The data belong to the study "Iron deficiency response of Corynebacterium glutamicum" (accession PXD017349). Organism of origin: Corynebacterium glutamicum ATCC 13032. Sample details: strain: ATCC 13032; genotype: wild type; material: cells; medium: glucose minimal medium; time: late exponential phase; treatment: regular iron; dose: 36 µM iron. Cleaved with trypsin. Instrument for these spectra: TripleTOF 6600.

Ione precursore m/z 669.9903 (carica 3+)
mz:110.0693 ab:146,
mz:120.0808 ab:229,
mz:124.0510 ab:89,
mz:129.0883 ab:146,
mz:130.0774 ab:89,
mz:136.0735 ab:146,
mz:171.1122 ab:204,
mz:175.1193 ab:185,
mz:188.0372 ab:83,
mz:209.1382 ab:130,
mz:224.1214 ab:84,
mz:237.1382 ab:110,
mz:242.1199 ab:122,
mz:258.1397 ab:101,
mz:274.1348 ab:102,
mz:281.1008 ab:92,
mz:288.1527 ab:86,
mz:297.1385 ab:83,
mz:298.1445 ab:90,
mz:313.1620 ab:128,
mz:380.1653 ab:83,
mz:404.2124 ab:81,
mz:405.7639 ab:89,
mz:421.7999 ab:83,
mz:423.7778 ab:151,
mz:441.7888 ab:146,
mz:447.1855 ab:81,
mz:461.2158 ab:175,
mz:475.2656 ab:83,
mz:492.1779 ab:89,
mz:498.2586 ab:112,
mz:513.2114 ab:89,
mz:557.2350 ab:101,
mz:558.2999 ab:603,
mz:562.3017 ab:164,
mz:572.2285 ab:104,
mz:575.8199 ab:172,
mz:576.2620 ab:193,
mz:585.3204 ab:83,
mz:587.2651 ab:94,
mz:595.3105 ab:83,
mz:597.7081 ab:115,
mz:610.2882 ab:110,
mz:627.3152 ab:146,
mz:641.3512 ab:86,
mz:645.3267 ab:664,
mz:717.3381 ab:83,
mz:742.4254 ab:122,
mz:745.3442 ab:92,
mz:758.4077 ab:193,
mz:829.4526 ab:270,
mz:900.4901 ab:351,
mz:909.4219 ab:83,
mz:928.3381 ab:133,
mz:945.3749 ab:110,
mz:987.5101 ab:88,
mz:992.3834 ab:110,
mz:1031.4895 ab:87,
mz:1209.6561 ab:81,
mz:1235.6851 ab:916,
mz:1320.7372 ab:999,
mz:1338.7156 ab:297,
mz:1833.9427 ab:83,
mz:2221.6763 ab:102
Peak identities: y1 +R = 175.12 | y6 = 558.30 | y7 +S = 645.33 | y9 +AL = 829.45 | y10 +A = 900.49 | y7-H2O = 627.32 | b11-NH3 = 992.38 | imm(F) = 120.08
Matches:
- GM(ox)NAAGATDGFVAALSPGSAAR [90%]
Modifications: oxidation on M2 | Elemental formula: C83H134N26O30S | Theoretical neutral mass: 2006.9480 Da | Bonds covered: 5 of 21 | Source protein: Methionine synthase II (Cobalamin-independent) (Cgl2129, Q8NNQ9) | Precursor neutral mass: 2006.949 Da